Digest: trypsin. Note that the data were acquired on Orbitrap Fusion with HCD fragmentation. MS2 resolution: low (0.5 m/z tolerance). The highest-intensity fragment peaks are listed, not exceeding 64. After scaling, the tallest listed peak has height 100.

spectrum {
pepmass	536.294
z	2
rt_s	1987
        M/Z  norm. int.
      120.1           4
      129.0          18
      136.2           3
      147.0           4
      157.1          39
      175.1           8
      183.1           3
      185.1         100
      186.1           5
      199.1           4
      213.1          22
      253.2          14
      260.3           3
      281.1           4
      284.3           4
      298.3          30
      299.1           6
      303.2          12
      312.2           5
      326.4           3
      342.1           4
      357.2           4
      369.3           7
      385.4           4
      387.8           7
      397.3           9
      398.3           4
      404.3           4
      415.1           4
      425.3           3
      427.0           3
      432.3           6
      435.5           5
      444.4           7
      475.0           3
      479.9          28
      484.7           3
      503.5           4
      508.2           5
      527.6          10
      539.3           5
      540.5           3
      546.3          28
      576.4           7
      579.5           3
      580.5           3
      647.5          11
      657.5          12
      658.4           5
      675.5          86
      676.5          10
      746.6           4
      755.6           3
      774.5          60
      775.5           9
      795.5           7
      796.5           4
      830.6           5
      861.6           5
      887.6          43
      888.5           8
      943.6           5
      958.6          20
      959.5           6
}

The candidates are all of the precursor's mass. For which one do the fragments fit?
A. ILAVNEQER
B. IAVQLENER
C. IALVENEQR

Answer: C
Match counts for b and y ions: 10 for A, 7 for B and 14 for C.

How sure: near certain, 99%
Assignments:
m/z 157.1: a2
m/z 175.1: y1
m/z 185.1: b2
m/z 298.3: b3
m/z 303.2: y2
m/z 397.3: b4
m/z 432.3: y3
m/z 479.9: y8(2+)
m/z 527.6: prec-18(2+)
m/z 546.3: y4
m/z 657.5: y5-18
m/z 675.5: y5
m/z 676.5: y5 isotope
m/z 774.5: y6
m/z 775.5: y6 isotope
m/z 887.6: y7
m/z 888.5: y7 isotope
m/z 958.6: y8
m/z 959.5: y8 isotope